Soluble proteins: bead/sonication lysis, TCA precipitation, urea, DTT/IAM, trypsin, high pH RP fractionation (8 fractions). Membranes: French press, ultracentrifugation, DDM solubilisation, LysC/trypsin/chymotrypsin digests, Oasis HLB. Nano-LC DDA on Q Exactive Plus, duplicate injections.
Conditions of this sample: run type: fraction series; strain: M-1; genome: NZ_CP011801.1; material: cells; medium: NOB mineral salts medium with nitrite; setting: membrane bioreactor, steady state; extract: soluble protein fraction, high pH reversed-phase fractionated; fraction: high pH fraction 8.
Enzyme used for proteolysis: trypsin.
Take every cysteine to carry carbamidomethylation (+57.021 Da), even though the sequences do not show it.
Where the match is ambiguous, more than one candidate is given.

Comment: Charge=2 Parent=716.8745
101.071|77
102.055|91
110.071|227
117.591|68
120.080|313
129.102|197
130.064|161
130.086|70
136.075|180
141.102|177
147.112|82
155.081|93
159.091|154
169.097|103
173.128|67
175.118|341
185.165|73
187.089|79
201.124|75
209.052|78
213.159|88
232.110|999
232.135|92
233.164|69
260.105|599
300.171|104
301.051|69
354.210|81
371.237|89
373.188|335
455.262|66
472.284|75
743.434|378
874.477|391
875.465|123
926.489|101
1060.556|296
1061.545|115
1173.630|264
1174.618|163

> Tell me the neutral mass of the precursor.
Result 1431.734 Da; calc: (m/z − 1.00728) × 2.

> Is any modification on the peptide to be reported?
None to report.

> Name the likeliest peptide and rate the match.
CVLWMGTLTPVR (almost certain)

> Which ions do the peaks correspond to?
  175.118 y1
  371.237 y3
  472.284 y4
  743.434 y7
  874.477 y8
  1060.556 y9
  1173.630 y10
  260.105 b2
  373.188 b3
  354.210 y3-NH3
  455.262 y4-NH3
  232.110 a2
  185.165 internal VL-CO
  213.159 internal VL
  300.171 internal LW
  159.091 Imm-W

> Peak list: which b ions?
b2 and b3.

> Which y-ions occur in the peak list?
y1, y3, y4, y7, y8, y9 and y10.

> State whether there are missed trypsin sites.
None present.

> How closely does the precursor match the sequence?
With a calculated m/z of 716.8756, the error comes to -1.5 ppm.